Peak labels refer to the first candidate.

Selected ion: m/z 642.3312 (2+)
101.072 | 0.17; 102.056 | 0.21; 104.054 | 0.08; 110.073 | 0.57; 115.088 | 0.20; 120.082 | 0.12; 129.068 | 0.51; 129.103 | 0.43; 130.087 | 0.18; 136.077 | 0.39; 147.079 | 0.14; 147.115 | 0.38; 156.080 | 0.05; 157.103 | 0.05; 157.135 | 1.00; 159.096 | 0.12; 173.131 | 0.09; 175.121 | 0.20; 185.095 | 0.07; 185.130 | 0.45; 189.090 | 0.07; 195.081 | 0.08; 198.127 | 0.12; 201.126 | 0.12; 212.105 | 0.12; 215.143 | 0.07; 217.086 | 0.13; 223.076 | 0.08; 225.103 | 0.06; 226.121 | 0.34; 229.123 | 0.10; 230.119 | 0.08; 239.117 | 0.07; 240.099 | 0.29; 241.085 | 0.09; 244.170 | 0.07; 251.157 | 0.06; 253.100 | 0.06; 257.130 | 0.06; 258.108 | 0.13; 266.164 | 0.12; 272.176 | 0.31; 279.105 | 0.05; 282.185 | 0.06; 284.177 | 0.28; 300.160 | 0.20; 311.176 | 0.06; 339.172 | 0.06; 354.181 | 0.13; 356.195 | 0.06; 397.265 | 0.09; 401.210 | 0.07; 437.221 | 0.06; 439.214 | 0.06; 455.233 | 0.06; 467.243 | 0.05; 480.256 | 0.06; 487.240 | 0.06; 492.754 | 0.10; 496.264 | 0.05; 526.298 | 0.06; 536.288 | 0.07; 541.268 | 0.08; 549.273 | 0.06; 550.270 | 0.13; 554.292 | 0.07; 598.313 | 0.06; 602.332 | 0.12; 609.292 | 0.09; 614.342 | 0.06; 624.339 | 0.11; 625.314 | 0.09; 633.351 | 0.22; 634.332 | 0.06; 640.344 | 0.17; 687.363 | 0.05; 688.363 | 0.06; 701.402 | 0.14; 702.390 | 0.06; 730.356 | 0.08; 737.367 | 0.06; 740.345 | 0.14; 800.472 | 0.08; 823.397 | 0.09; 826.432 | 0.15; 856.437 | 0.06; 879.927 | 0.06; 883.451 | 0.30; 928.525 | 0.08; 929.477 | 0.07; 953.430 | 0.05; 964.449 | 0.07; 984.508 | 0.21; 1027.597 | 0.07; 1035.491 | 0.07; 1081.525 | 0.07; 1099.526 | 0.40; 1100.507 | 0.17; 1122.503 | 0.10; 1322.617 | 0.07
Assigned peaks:
147.12 → y1 +K
284.18 → y2 +H
397.27 → y3 +L
526.30 → y4 +E
640.34 → y5 +N
826.43 → y6 +W
883.45 → y7 +G
984.51 → y8 +T
492.75 → y8++
1099.53 → y9 +D
550.27 → y9++
185.13 → b2 +AL
300.16 → b3 +D
401.21 → b4 +T
129.10 → y1-H2O
130.09 → y1-NH3
266.16 → y2-H2O
1081.53 → y9-H2O
541.27 → y9-H2O++
740.35 → b7-H2O
157.14 → a2
102.06 → immonium E
110.07 → immonium H
159.10 → immonium W
Rank 1: ALDTGWNELHK
Certainty: 99%
Matched intensity: 43%; Backbone bonds with an ion: 9 of 10; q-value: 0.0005; Species: Homo sapiens; Measured neutral mass: 1282.648 Da; Order not shown by the fragments: A1-L2

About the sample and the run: Sample species: Homo sapiens. Recorded for this sample: strain: HK-2; material: cells. The digesting enzyme was trypsin. Acquisition: HCD on Q Exactive.